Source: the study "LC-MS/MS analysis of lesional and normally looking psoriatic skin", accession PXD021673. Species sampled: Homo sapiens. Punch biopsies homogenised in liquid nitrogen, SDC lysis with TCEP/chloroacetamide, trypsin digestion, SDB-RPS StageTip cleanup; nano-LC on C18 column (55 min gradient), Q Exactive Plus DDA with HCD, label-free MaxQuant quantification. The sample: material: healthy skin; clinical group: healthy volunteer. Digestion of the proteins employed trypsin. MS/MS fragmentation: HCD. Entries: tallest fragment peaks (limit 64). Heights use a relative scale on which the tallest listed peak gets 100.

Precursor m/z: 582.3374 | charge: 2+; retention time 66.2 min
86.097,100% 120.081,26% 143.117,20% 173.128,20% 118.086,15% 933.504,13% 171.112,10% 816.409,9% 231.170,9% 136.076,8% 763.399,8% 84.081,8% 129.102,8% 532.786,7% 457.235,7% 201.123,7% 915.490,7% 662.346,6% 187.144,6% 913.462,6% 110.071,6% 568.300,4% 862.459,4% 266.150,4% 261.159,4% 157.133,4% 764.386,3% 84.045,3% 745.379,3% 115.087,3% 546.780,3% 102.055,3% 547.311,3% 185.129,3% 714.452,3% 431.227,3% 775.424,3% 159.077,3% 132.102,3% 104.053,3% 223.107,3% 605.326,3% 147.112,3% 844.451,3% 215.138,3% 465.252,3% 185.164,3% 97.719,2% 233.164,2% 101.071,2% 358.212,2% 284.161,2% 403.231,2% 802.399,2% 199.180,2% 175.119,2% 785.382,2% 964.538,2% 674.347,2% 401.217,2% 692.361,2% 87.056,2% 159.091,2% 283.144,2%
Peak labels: 118.086 (y1); 231.170 (y2); 171.112 (b2); 662.346 (b6); 775.424 (b7); 862.459 (b8); 933.504 (b9); 844.451 (b8-H2O); 915.490 (b9-H2O); 143.117 (a2); 157.133 (internal AI-CO); 159.077 (internal SA); 173.128 (internal VT-CO); 185.129 (internal AI); 201.123 (internal VT); 233.164 (internal FL-CO); 261.159 (internal FL); 84.081 (K-NH3 immonium); 86.097 (L/I immonium); 120.081 (F immonium)
What it could be:
  AVTDKFLSAIV, 99%
Modified residues: none; Chemical formula: C54H90N12O16; Mass error: +0.4 ppm; Bonds covered: 6 of 10; Source protein: Ras GTPase-activating-like protein IQGAP1 (IQGAP1, P46940); Position in protein: 1140-1150; Specificity: one end was not made by the enzyme; Residues whose order the peaks leave open: A1-V2, T3-F6